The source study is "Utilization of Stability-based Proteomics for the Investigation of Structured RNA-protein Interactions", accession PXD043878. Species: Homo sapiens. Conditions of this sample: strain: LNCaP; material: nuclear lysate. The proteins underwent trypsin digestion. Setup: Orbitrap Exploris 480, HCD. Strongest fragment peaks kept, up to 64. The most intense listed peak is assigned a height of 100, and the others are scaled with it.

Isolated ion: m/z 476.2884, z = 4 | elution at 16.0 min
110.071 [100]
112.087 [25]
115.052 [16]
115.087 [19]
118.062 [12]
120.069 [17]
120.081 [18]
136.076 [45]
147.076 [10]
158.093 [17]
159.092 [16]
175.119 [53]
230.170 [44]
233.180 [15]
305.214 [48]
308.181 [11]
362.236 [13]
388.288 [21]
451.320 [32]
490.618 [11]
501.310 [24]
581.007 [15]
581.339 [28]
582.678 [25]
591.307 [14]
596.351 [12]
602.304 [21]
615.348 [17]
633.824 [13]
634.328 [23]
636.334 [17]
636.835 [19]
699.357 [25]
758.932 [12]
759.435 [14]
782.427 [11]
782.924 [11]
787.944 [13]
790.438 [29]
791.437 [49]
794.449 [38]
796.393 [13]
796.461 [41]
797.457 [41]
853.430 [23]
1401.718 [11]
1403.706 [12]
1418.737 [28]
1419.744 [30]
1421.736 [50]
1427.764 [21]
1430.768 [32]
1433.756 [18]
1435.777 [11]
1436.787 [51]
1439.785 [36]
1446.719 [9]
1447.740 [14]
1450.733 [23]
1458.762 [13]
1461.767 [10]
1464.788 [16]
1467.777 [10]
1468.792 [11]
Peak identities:
451.320,y1
362.236,b1
501.310,b2-NH3
112.087,immonium R-NH3
305.214,cleaved tag
What it could be:
1. (+304.21)-GRPK(+304.21)GSEMK(+304.21) 90%
Molecular formula: C64[13C]21H147N17[15N]6O22S
Error: -4.9 ppm
Matched intensity: 10%
Taxon: Homo sapiens
Observed mass: 1901.124 Da